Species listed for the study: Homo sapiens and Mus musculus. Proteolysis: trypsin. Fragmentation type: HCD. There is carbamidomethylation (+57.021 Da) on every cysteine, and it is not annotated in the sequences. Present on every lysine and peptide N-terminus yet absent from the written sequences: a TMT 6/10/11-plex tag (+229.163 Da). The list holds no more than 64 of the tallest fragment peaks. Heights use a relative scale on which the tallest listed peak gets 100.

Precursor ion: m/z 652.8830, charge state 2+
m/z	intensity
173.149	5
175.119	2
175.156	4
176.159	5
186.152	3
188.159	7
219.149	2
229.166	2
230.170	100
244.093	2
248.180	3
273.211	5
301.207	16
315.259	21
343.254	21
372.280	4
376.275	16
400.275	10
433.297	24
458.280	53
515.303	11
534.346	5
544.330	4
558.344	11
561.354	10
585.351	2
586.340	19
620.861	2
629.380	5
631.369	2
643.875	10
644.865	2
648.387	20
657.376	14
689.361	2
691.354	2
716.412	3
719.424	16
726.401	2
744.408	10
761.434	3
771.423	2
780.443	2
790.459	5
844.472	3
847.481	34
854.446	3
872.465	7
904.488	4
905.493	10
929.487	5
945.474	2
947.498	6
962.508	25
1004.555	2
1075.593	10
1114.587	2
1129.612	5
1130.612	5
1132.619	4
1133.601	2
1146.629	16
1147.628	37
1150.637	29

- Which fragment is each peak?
  376.275 (y1), 433.297 (y2), 561.354 (y3), 648.387 (y4), 719.424 (y5), 790.459 (y6), 847.481 (y7), 962.508 (y8), 343.254 (b1), 458.280 (b2), 515.303 (b3), 586.340 (b4), 657.376 (b5), 744.408 (b6), 872.465 (b7), 929.487 (b8), 544.330 (y3-NH3), 945.474 (y8-NH3), 726.401 (b6-H2O), 315.259 (a1), 558.344 (a4), 629.380 (a5), 716.412 (a6), 844.472 (a7), 643.875 (precursor-H2O 2+), 244.093 (internal DGA), 230.170 (tag ion)

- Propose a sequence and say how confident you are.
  {"IDGAASQGK": "99%"}

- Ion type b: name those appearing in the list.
  b1, b2, b3, b4, b5, b6, b7 and b8.

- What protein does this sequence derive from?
  GTP-binding protein Rheb (Rheb, Q921J2, Mus musculus), residues 170 to 178.

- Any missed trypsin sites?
  It has none.